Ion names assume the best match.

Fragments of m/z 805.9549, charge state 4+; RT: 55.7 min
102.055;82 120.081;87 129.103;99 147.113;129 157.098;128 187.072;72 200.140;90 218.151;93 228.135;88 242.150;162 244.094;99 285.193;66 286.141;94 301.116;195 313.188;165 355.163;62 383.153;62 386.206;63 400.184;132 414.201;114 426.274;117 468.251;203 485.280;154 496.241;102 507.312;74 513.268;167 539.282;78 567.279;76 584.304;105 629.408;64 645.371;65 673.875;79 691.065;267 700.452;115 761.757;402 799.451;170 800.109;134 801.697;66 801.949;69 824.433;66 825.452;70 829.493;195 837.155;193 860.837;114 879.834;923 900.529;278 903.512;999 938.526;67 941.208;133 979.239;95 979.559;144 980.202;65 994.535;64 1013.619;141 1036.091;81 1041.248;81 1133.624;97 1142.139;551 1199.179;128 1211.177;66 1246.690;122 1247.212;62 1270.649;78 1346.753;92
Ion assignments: 147.113 y1, 218.151 y2, 629.408 y6, 700.452 y7, 829.493 y8, 900.529 y9, 1013.619 y10, 507.312 y10 2+, 645.371 y12 2+, 1346.753 y13, 673.875 y13 2+, 1036.091 y20 2+, 691.065 y20 3+, 1142.139 y22 2+, 761.757 y22 3+, 799.451 y23 3+, 837.155 y24 3+, 879.834 y26 3+, 903.512 y27 3+, 941.208 y28 3+, 1041.248 y31 3+, 157.098 b2, 286.141 b3, 400.184 b4, 513.268 b5, 584.304 b6, 825.452 b9, 938.526 b10, 200.140 y2-H2O, 1133.624 y22-NH3 2+, 1246.690 y24-NH3 2+, 383.153 b4-NH3, 496.241 b5-NH3, 567.279 b6-NH3, 129.103 a2, 801.697 p-NH3 4+, 187.072 internal GE, 228.135 internal NL, 242.150 internal LAG, 244.094 internal EN, 301.116 internal GEN, 313.188 internal LAGA, 414.201 internal GENL, 102.055 E immonium, 120.081 F immonium, 801.949 p-NH3 4+ M+1
First choice: VGENLAGALIPDGRADVLLGFELAEAARALAK
Conf.: 99%
Modifications: none; Chemical formula: C143H238N40O44; Matched intensity: 81%; Backbone bonds with an ion: 19 of 31; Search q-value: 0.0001; Source protein: Indolepyruvate ferredoxin oxidoreductase beta subunit (SAMN02745219_00226, A0A1M6API0)

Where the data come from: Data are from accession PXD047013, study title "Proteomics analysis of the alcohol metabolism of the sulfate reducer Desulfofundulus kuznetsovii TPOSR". Sample source (organism): Desulfofundulus sp. TPOSR. The study asks which enzymes a newly isolated thermophilic sulfate reducer uses to oxidise methanol, since its methyl transferase operon is incomplete. Cells were grown with sulfate and methanol, ethanol or lactate as electron donor, in medium with or without cobalt and vitamin B12, and whole-cell proteomes were compared by label-free quantification. Sample details: strain: TPOSR (DSM 110707); genome: GCF_011393055.1; material: cells; treatment: lactate (20 mM) as electron donor; time: mid-exponential phase. Digestion enzyme: trypsin. The instrument was Orbitrap Exploris 480, and the fragmentation method was HCD.